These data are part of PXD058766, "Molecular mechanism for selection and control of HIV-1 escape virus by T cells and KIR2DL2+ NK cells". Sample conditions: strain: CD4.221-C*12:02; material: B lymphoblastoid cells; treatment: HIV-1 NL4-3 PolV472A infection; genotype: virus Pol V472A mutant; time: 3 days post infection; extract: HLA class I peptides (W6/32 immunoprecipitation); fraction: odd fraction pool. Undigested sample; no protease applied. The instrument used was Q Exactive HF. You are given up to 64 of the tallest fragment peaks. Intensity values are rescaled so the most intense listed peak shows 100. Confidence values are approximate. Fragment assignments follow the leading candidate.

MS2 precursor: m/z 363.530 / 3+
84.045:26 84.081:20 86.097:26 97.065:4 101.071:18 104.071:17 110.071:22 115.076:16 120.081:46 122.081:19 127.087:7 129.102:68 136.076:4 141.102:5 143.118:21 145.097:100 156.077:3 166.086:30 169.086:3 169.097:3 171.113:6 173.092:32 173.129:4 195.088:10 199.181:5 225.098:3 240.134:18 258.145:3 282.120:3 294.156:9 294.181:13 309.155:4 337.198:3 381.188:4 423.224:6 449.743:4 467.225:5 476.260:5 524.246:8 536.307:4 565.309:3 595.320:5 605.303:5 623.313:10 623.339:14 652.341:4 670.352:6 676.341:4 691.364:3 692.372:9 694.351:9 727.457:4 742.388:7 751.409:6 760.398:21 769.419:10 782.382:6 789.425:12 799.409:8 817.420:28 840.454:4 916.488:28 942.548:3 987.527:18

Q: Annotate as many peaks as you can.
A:
166.086 y1
294.181 y2
423.224 y3
536.307 y4
623.339 y5
760.398 y6
817.420 y7
916.488 y8
987.527 y9
173.092 b2
742.388 y6-H2O
799.409 y7-H2O
449.743 y8-H2O++
145.097 a2
143.118 internal AV-CO
171.113 internal AV
195.088 internal GH
225.098 internal HS
240.134 internal EK-H2O
258.145 internal EK
282.120 internal GHS
294.156 internal VGH
381.188 internal VGHS
467.225 internal HSIE
84.045 E-H2O immonium
84.081 K-NH3 immonium
86.097 L/I immonium
110.071 H immonium
120.081 F immonium

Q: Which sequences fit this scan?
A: TAVGHSIEKF
Certainty: confident, 99%
Alternative assignments: none close

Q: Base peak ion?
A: You are looking at a2 at m/z 145.097, which corresponds to the first 2 residues (TA), charge 1+, minus CO.

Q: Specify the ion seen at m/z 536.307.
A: The ion at m/z 536.307 is y4, corresponding to the last 4 residues (IEKF), charge 1+.

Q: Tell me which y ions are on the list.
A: y1, y2, y3, y4, y5, y6, y7, y8 and y9.